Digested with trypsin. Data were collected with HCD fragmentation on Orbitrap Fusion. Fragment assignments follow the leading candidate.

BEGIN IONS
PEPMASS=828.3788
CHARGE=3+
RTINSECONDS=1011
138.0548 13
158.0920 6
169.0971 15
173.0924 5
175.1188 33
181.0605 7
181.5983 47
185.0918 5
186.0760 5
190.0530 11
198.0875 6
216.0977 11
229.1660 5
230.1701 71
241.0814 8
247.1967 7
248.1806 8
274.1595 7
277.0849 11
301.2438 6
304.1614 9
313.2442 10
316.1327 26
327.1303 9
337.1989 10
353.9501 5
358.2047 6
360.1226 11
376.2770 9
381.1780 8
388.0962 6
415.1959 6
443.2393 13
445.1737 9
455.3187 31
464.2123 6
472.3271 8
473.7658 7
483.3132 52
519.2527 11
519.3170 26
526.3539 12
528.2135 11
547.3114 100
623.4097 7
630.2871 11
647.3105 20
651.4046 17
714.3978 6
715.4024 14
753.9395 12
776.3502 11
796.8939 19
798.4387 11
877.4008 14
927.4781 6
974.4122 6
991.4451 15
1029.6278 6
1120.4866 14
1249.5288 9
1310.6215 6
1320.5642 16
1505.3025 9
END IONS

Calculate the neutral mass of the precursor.
Computed: 2482.115 Da. Method: (m/z − 1.00728) × 3.

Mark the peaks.
y1 +R at 175.1188, y2 +E at 304.1614, y4 +SQ at 519.2527, y5 +Q at 647.3105, y6 +E at 776.3502, y7 +T at 877.4008, y8 +N at 991.4451, y9 +E at 1120.4866, y10 +E at 1249.5288, y11 +A at 1320.5642, b1 +[+42.0106]-M[+15.9949] at 190.0530, b2 +K[+229.1629] at 547.3114, b2²⁺ at 274.1595, b4 +PA at 715.4024, b4²⁺ at 358.2047, y1-NH3 at 158.0920, y3-NH3 at 415.1959, y5-NH3 at 630.2871, y8-NH3 at 974.4122, b2-CH4SO at 483.3132, b4-CH4SO at 651.4046, b5-CH4SO at 798.4387, b6-CH4SO at 927.4781, a2 at 519.3170, internal PAM[+15.9949] at 316.1327, internal PAM[+15.9949]E at 445.1737, internal K[+229.1629]PA at 526.3539, whole tag at 230.1701

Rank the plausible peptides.
[+42.0106]-M[+15.9949]K[+229.1629]PAM[+15.9949]ETAAEENTEQSQER
Match confidence: 0.99

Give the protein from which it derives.
Neuronal membrane glycoprotein M6-b (Gpm6b, Q9JJK1), residues 1 to 19; the same sequence is also encoded elsewhere (other genes: 1).

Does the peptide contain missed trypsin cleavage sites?
It has none.

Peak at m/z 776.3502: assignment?
Ion: y6. m/z: 776.3502. Corresponds to the last 6 residues (EQSQER), charge 1+.